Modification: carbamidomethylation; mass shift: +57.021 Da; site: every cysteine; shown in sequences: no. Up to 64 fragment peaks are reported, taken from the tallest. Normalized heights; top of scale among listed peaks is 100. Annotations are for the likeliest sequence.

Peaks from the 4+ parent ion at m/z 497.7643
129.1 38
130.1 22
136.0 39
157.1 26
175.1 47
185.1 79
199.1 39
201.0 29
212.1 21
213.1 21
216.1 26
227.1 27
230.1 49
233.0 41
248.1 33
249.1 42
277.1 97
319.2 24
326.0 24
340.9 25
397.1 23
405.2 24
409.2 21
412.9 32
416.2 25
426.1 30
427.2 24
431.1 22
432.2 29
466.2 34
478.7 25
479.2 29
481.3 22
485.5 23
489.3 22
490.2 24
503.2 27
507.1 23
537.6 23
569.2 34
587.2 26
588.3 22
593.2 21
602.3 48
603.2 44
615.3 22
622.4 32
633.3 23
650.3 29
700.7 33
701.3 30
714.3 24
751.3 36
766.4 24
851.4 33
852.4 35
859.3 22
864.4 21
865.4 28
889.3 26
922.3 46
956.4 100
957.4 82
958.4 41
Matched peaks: y1-H2O = 157.1, y1 = 175.1, a2 = 185.1, b2 = 213.1, y3 = 319.2, y4 = 466.2, y9²⁺ = 479.2, b4 = 489.3, y11²⁺ = 593.2, y13²⁺ = 700.7, y6-NH3 = 714.3, y8 = 859.3, b16²⁺ = 864.4, y9 = 956.4
Suggested sequence: VIFEVSQTKPGAQHFGSR
Reliability: 0.99
Elemental formula: C89H138N26O26 | Mass error: +0.3 ppm | Share of listed intensity explained: 24% | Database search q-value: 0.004 | Protein match: Glucose sorbosone dehydrogenase (Tery_4458, Q10WC9) | Taxon: Trichodesmium erythraeum | Neutral mass: 1987.028 Da

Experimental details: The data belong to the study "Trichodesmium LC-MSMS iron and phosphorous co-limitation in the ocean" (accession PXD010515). This one is from Trichodesmium erythraeum IMS101. Recorded for this sample: strain: IMS101. The enzyme used for digestion was trypsin. Source instrument: Orbitrap Fusion. Fragment tolerance: 0.5 m/z.